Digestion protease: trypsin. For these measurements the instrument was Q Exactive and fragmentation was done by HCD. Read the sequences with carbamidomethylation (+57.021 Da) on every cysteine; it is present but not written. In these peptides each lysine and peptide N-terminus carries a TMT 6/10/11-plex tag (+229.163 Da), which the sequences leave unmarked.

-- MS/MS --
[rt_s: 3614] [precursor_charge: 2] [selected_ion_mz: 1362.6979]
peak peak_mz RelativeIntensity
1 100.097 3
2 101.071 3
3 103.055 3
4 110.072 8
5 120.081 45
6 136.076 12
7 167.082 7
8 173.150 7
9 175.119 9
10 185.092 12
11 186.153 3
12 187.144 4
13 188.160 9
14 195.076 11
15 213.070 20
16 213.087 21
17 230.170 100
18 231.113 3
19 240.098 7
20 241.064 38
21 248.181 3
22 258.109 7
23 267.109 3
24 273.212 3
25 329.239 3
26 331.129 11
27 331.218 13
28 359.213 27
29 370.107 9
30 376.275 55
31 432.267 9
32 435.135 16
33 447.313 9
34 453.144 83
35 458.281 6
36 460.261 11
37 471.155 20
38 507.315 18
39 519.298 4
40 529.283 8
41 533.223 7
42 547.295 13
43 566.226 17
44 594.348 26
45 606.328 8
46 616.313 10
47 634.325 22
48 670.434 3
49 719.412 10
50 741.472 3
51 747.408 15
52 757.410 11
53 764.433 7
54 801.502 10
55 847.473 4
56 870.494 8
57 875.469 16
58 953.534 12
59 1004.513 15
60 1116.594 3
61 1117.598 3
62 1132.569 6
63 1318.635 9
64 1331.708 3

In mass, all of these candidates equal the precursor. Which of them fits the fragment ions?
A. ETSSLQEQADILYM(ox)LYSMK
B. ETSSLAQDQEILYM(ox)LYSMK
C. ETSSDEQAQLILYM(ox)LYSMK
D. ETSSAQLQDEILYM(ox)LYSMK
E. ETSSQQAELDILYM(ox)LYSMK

It is A, ETSSLQEQADILYM(ox)LYSMK.

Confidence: high
Peak annotations:
101.071  imm. Q
136.076  imm. Y
230.170  cleaved tag
331.218  a(1)
359.213  b(1)
376.275  y(1)
432.267  a(2)
460.261  b(2)
507.315  y(2)
519.298  a(3)
529.283  b(3)-H2O
547.295  b(3)
594.348  y(3)
606.328  a(4)
616.313  b(4)-H2O
634.325  b(4)
719.412  a(5)
747.408  b(5)
757.410  y(4)
847.473  a(6)
870.494  y(5)
875.469  b(6)
953.534  y(6)-CH4SO
1004.513  b(7)
1116.594  y(7)-CH4SO
1117.598  y(7)-CH4SO iso1
1132.569  b(8)
1318.635  b(10)